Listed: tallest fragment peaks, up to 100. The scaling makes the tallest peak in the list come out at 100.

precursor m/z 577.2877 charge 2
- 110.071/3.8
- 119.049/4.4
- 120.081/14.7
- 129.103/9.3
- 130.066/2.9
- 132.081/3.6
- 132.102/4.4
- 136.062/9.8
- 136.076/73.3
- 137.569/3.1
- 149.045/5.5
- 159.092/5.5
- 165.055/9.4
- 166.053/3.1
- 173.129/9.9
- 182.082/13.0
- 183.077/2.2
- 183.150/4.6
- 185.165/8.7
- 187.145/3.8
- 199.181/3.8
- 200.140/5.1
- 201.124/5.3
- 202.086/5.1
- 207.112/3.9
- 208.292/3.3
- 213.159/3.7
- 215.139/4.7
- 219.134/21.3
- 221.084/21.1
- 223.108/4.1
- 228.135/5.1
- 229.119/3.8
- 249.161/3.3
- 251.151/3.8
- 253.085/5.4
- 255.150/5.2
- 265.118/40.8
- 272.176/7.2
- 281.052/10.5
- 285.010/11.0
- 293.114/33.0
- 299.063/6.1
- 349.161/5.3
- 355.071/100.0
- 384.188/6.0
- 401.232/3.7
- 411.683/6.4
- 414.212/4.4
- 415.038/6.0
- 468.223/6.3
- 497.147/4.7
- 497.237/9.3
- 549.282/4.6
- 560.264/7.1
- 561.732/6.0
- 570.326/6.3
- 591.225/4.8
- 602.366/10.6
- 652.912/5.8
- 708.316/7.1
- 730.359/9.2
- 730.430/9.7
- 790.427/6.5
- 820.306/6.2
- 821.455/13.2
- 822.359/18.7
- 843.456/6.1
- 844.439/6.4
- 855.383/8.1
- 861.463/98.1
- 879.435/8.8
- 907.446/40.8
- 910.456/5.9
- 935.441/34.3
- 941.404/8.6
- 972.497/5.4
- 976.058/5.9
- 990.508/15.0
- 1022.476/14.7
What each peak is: {"132.10": "y1", "136.08": "imm Y", "200.14": "int(NL-CO)", "201.12": "y2-H2O", "219.13": "y2", "228.14": "int(NL)", "265.12": "a2", "293.11": "b2", "411.68": "b6 2+", "468.22": "b7 2+", "602.37": "y5", "708.32": "b5", "730.43": "y6", "822.36": "b6", "843.46": "y7-H2O", "844.44": "y7-NH3", "861.46": "y7", "907.45": "a7", "935.44": "b7", "972.50": "y8-H2O", "990.51": "y8", "1022.48": "b8"}
Proposed sequence: YEMQRNLSL
Estimated probability: 99%
Theoretical neutral mass: 1152.5597 Da
Intensity explained: 50%
Cleavages seen: 8 of 8
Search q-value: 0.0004
Protein match: Toll-like receptor 10 (TLR10, Q9BXR5)
Location: 231-239
Taxon: Homo sapiens
Residues whose order the peaks leave open: none

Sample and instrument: The specimen is from Homo sapiens. Conditions of this sample: material: primary tumor tissue (colon); clinical group: colorectal adenocarcinoma; extract: HLA class I peptides (W6/32 immunoprecipitation). Digestion protocol: none (no protease). Acquisition instrument: Orbitrap Ascend.